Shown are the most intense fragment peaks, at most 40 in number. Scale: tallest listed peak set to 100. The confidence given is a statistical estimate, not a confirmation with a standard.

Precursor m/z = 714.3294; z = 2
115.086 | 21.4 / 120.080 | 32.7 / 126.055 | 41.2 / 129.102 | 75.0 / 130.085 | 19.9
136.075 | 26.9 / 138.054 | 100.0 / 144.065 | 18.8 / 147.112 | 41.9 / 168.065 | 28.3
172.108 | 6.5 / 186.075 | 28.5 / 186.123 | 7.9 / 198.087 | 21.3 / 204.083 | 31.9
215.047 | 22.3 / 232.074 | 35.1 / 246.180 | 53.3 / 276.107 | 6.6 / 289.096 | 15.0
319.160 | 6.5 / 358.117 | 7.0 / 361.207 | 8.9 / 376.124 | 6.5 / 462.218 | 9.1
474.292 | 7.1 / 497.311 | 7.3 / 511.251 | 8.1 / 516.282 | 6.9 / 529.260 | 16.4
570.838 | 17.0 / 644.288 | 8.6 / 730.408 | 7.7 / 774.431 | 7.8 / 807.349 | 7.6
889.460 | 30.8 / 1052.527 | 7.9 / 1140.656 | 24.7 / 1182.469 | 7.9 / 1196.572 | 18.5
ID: AC[Carbamidomethyl]GSYN[Deamidated]GKDIN[Deamidated]VK
Estimated probability: 0.99
Modifications: carbamidomethylation on C2, deamidation on N6 and deamidation on N11 | Mass error: +3.1 ppm | Explained intensity: 43% | Bond coverage: 9 of 12 | Protein: Large ribosomal subunit protein bL32 (rpmF, O34687) | Protein's organism: Bacillus subtilis | Order not shown by the fragments: A1-C2, G7-D9
Assigned peaks:
115.086 | 21.4 <?> / 120.080 | 32.7 <?> / 126.055 | 41.2 <?> / 129.102 | 75.0 <y1-H2O> / 130.085 | 19.9 <y1-NH3>
136.075 | 26.9 <imm(Y)> / 138.054 | 100.0 <?> / 144.065 | 18.8 <?> / 147.112 | 41.9 <y1> / 168.065 | 28.3 <?>
172.108 | 6.5 <?> / 186.075 | 28.5 <?> / 186.123 | 7.9 <?> / 198.087 | 21.3 <?> / 204.083 | 31.9 <?>
215.047 | 22.3 <?> / 232.074 | 35.1 <b2> / 246.180 | 53.3 <y2> / 276.107 | 6.6 <?> / 289.096 | 15.0 <b3>
319.160 | 6.5 <?> / 358.117 | 7.0 <b4-H2O> / 361.207 | 8.9 <y3> / 376.124 | 6.5 <b4> / 462.218 | 9.1 <?>
474.292 | 7.1 <y4> / 497.311 | 7.3 <?> / 511.251 | 8.1 <?> / 516.282 | 6.9 <?> / 529.260 | 16.4 <?>
570.838 | 17.0 <?> / 644.288 | 8.6 <?> / 730.408 | 7.7 <?> / 774.431 | 7.8 <y7> / 807.349 | 7.6 <?>
889.460 | 30.8 <y8> / 1052.527 | 7.9 <y9> / 1140.656 | 24.7 <?> / 1182.469 | 7.9 <b11> / 1196.572 | 18.5 <y11>

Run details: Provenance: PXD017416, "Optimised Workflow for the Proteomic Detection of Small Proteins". Origin (species): Bacillus subtilis subsp. subtilis str. 168. Recorded for this sample: strain: 168 trp+; material: cells (intracellular proteins); extract: Lys-C digest; method: Q Exactive, HCD. The fragmentation method was HCD.